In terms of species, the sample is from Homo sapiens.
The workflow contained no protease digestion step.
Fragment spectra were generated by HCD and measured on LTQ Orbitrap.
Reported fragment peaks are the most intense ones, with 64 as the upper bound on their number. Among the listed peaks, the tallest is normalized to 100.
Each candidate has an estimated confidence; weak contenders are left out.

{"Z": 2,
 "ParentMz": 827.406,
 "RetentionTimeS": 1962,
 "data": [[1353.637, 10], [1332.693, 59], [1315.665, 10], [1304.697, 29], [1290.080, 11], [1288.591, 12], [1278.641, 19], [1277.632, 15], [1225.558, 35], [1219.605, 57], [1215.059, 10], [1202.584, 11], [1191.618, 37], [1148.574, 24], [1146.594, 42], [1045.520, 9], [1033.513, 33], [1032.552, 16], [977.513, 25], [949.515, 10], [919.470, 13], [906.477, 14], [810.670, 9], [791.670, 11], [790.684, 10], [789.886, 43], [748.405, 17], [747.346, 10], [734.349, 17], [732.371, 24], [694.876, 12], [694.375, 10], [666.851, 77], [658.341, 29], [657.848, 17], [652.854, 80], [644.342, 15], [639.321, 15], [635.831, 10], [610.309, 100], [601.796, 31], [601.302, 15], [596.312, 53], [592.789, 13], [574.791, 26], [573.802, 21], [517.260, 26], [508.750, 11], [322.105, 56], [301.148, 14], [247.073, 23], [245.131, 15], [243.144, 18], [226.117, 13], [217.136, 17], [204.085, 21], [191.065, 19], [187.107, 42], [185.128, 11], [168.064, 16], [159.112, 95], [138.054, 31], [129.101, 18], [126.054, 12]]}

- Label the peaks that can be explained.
  191.07 is y2 +DG; 322.11 is y3 +M; 1225.56 is y12; 734.35 is y14^2+ +NK; 187.11 is b2 +SV; 301.15 is b3 +N; 748.41 is b6 +KYR; 906.48 is b8 +GT; 977.51 is b9 +A; 1148.57 is b11 +GN; 574.79 is b11^2+; 1219.61 is b12 +A; 610.31 is b12^2+; 1332.69 is b13 +L; 666.85 is b13^2+; 732.37 is b14^2+ +M; 789.89 is b15^2+ +D; 1202.58 is b12-NH3; 601.30 is b12-H2O^2+; 601.80 is b12-NH3^2+; 1315.67 is b13-NH3; 657.85 is b13-H2O^2+; 658.34 is b13-NH3^2+; 159.11 is a2; 949.52 is a9; 1191.62 is a12; 1304.70 is a13; 185.13 is int. AL; 217.14 is int. LM-CO; 243.14 is int. NK; 245.13 is int. LM; 247.07 is int. MD

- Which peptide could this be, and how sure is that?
  SVNKYRGTAGNALMDG, 99%

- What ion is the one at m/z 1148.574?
  The annotation at m/z 1148.574 is b11, which stands for the first 11 residues (SVNKYRGTAGN), charge 1+.

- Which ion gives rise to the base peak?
  The annotation at m/z 610.309 is b12^2+, which stands for the first 12 residues (SVNKYRGTAGNA), charge 2+.

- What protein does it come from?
  Fibrinogen beta chain (FGB, P02675), residues 371 to 386.

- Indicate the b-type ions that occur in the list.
  b2, b3, b6, b8, b9, b11, b12, b13, b14 and b15.